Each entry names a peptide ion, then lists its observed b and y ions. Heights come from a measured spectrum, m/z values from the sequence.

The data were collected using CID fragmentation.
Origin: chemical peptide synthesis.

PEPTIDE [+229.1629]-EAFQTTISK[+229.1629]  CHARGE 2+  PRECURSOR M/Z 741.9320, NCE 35
(359.213 549) (b1)
(376.276 360) (y1)
(430.250 599) (b2)
(463.308 999) (y2)
(576.392 430) (y3)
(577.318 679) (b3)
(677.440 759) (y4)
(705.377 789) (b4)
(778.487 889) (y5)
(806.425 360) (b5)
(906.546 599) (y6)
(907.472 549) (b6)
(1020.556 410) (b7)
(1053.614 639) (y7)
(1107.588 300) (b8)
(1124.651 659) (y8)

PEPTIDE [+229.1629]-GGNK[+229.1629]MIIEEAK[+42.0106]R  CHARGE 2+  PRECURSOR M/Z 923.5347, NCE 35
(344.213 180) (b2)
(345.224 20) (y2)
(530.323 20) (b6²⁺)
(545.304 130) (y4)
(674.347 879) (y5)
(694.910 20) (y9²⁺)
(715.908 20) (b9²⁺)
(751.426 10) (b10²⁺)
(780.443 100) (y11²⁺)
(787.431 559) (y6)
(815.514 30) (b4)
(836.479 10) (b11²⁺)
(900.515 140) (y7)
(1031.555 40) (y8)
(1059.639 709) (b6)
(1172.723 669) (b7)
(1301.765 999) (b8)
(1502.856 230) (y10)
(1671.950 80) (b11)

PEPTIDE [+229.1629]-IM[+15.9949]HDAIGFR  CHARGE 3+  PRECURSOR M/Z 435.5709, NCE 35
(282.169 89) (y5²⁺)
(314.178 244) (b3²⁺)
(322.187 22) (y2)
(339.682 311) (y6²⁺)
(343.254 44) (b1)
(371.691 999) (b4²⁺)
(379.209 355) (y3)
(407.210 666) (b5²⁺)
(408.212 333) (y7²⁺)
(463.752 111) (b6²⁺)
(490.290 155) (b2)
(492.293 400) (y4)
(563.330 533) (y5)
(565.797 22) (b8²⁺)
(627.349 22) (b3)
(678.357 266) (y6)

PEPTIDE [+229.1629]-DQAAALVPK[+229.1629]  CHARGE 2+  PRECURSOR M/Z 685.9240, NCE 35
(345.197 80) (b1)
(376.276 70) (y1)
(473.256 999) (b2)
(544.293 100) (b3)
(572.397 110) (y3)
(615.330 230) (b4)
(756.518 80) (y5)
(799.451 360) (b6)
(827.555 80) (y6)
(898.520 599) (b7)
(1026.651 40) (y8)